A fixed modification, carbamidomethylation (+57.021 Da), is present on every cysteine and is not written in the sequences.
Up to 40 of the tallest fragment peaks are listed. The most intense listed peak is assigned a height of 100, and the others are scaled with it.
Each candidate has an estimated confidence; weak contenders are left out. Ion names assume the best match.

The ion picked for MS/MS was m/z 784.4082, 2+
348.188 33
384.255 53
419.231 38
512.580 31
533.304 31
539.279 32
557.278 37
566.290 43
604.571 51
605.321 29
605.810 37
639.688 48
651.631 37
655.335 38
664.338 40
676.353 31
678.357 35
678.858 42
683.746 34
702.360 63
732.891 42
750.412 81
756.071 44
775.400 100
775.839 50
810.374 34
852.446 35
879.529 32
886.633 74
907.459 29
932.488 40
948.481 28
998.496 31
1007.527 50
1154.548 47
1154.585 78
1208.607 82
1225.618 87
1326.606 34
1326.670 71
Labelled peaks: 566.290 y4, 750.412 y6 +AL, 1007.527 y8 +QE, 1154.585 y9 +F, 1225.618 y10 +A, 1326.670 y11 +T, 1208.607 y10-NH3, 775.400 precursor-H2O++
Proposed peptide: LQTAFQEALDLYR
ID confidence: 99%
Theoretical neutral mass: 1566.8042 Da
Cleavages seen: 6 of 12
Species: Mus musculus
Precursor neutral mass: 1566.802 Da
Residues the ladder does not order: L1-Q2, Q6-E7, A8-L9, D10-R13

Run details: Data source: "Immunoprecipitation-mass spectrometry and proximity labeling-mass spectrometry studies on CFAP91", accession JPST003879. The sample was sourced from Mus musculus. Recorded for this sample: method: nanoLC-MS/MS, timsTOF Pro. Peptides were generated by digestion with trypsin.